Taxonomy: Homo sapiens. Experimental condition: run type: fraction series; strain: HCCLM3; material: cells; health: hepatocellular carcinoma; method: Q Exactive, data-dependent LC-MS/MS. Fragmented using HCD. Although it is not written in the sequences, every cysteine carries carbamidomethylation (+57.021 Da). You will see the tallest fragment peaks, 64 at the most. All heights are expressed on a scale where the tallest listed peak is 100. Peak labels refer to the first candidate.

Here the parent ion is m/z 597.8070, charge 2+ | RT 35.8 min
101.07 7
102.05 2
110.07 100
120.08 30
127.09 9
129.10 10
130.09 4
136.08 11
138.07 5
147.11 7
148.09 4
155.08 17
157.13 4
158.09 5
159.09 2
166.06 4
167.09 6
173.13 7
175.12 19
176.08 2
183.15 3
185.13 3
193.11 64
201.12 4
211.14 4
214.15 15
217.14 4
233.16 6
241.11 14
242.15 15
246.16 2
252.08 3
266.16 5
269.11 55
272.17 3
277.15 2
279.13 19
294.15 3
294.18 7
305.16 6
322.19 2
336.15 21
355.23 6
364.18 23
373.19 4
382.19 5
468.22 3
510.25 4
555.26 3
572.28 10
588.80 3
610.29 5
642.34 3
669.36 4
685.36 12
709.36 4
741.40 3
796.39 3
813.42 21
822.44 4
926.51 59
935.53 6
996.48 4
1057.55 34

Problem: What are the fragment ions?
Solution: {"H immonium": 110.07, "y7": 926.51, "b2": 269.11, "y8": 1057.55, "F immonium": 120.08, "b3-H2O": 364.18, "y6": 813.42, "y1": 175.12, "int LQ-CO": 214.15, "int LQ": 242.15, "a2": 241.11, "y5": 685.36, "Y immonium": 136.08, "y4": 572.28, "Q immonium": 101.07, "int IS-CO": 173.13, "y2-NH3": 305.16, "int LQI": 355.23, "b3": 382.19, "y1-NH3": 158.09, "int IS": 201.12, "int MLQ": 373.19, "b4": 510.25, "y6-NH3": 796.39, "precursor-H2O^2+": 588.80, "y3-NH3": 468.22, "y4-NH3": 555.26, "y2": 322.19}

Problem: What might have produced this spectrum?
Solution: HMLQISYFR (0.99)

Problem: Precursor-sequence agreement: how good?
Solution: m/z calculated: 597.8081. Resulting error: -1.8 ppm.

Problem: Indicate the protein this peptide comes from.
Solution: Endothelial protein C receptor (PROCR, Q9UNN8), residues 29 to 37.

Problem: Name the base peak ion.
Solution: You are looking at H immonium at m/z 110.07, which corresponds to the immonium ion of histidine.